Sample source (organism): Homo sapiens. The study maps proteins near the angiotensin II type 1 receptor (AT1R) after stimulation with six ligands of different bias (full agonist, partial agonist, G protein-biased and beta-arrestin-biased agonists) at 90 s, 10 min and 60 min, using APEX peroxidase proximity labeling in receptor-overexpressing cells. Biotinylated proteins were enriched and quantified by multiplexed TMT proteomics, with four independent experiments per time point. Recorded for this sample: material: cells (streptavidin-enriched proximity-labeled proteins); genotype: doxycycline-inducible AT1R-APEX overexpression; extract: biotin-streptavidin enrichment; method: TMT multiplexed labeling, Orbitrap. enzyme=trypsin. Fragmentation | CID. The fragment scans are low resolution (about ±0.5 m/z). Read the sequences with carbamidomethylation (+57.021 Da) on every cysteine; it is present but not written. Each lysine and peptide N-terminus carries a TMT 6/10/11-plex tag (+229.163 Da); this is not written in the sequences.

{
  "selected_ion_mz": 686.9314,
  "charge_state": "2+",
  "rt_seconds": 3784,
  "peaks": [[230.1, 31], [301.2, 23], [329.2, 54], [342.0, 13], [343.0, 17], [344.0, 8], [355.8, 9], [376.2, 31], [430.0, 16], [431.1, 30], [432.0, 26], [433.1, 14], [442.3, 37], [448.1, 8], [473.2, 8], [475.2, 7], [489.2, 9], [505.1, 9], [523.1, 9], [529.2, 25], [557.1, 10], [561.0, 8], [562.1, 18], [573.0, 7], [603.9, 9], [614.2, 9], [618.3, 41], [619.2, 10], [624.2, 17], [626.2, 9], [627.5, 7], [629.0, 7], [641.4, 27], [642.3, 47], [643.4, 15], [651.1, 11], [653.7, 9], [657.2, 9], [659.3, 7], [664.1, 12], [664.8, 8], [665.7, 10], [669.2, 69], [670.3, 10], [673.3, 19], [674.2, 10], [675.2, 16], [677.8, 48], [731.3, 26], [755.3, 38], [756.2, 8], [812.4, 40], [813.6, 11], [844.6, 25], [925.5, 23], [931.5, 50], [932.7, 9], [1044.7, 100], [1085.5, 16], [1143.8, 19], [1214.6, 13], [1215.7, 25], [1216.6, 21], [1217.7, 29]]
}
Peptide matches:
1) VLSLLGICLR (high, 99%)
Modified residues: only the fixed ones
Molecular formula: C59[13C]4H114N15[15N]O15S
Calculated monoisotopic mass: 1371.8475 Da
Error: +0.6 ppm
Explained intensity: 51%
Protein: Hepatocyte growth factor receptor (MET, P08581)
Taxon: Homo sapiens
Observed mass: 1371.848 Da
Termini: one end was not made by the enzyme
Order not shown by the fragments: L9-R10
Labelled peaks: 1044.7 y9+ | 329.2 b1+ | 931.5 y8+ | 677.8 p-H2O++ | 642.3 b4+ | 618.3 y5+ | 812.4 b6+ | 755.3 b5+ | 442.3 b2+ | 731.3 y6+ | 844.6 y7+ | 529.2 b3+ | 925.5 b7+ | 301.2 a1+ | 624.2 b4-H2O+ | 1085.5 b8+ | 643.4 b4+ M+1 | 619.2 y5+ M+1 | 614.2 a4+ | 448.1 y3+ | 756.2 b5+ M+1 | 561.0 y4+